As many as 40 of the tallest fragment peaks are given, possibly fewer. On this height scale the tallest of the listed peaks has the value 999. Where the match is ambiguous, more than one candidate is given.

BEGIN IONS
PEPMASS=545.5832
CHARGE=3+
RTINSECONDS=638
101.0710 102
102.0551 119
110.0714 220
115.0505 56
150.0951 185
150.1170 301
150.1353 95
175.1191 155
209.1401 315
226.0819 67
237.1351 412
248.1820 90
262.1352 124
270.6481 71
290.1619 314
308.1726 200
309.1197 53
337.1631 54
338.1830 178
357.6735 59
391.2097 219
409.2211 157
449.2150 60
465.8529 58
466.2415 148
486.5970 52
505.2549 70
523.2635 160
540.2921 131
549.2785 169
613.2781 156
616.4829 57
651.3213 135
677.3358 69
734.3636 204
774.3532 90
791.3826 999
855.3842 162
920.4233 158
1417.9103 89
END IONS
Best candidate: HVATNQEGGQM[Oxidation]QYR
Confidence: very high
PTMs: oxidation on M11
Molecular formula: C66H103N23O24S
Share of listed intensity explained: 78%
Bonds covered: 10 of 13
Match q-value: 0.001
Order not fixed by the main ion series: H1-V2, G8-Q10
What each peak is:
y1	175.1191
y2	338.1830
y3	466.2415
y4	613.2781
y7	855.3842
b2	237.1351
b3	308.1726
b4	409.2211
b5	523.2635
b5++	262.1352
b6	651.3213
y3-NH3	449.2150
y4-CH4SO	549.2785
y5-CH4SO	677.3358
y6-CH4SO	734.3636
y7-CH4SO	791.3826
y8-CH4SO	920.4233
b3-H2O	290.1619
b4-H2O	391.2097
b5-H2O	505.2549
a2	209.1401
int. GG	115.0505
imm(Q)	101.0710
imm(E)	102.0551
imm(H)	110.0714

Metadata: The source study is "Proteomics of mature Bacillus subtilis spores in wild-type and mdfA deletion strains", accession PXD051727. The sample was sourced from Bacillus subtilis PY79. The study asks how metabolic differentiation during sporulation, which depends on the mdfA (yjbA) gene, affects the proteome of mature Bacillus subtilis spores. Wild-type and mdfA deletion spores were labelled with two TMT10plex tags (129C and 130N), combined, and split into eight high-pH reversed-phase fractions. Proteins were cut into peptides with trypsin. Instrument for these spectra: Orbitrap Fusion.